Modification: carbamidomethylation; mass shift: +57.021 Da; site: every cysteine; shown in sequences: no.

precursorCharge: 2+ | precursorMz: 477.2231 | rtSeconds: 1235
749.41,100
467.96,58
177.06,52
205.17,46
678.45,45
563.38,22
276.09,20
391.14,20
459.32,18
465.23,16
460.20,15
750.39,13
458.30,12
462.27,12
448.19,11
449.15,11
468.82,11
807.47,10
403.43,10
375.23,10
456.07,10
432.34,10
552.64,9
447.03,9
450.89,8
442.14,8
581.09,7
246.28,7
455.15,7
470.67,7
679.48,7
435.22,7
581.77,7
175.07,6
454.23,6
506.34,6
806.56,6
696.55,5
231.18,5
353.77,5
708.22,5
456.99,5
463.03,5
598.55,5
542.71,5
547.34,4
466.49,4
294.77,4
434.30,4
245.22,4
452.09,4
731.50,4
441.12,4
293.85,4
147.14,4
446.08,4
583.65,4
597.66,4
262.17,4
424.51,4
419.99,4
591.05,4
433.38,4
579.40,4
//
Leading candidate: GFADGMEVK (prob. 99%)
Modified residues: none
Error: -0.8 ppm
Explained intensity: 58%
Cleavages seen: 7 of 8
From protein: Mitochondrial RNA binding complex 1 subunit (27H14.10, Q585T1)
Residues the ladder does not order: G1-F2
Assigned peaks: 749.41 y7, 467.96 p-H2O²⁺, 177.06 a2, 205.17 b2, 678.45 y6, 563.38 y5, 276.09 b3, 391.14 b4, 750.39 y7+i, 448.19 b5, 807.47 b8, 375.23 y3, 246.28 y2, 679.48 y6+i, 506.34 y4, 708.22 b7, 147.14 y1, 579.40 b6

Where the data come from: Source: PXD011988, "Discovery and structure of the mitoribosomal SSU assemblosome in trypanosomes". The sample is from Trypanosoma brucei brucei TREU927. Experimental condition: strain: TREU927; material: affinity-purified mitoribosomal small subunit assembly intermediate. Proteins were subjected to digestion with trypsin. Instrument: LTQ Orbitrap Elite. The fragment scans are low resolution (about ±0.5 m/z).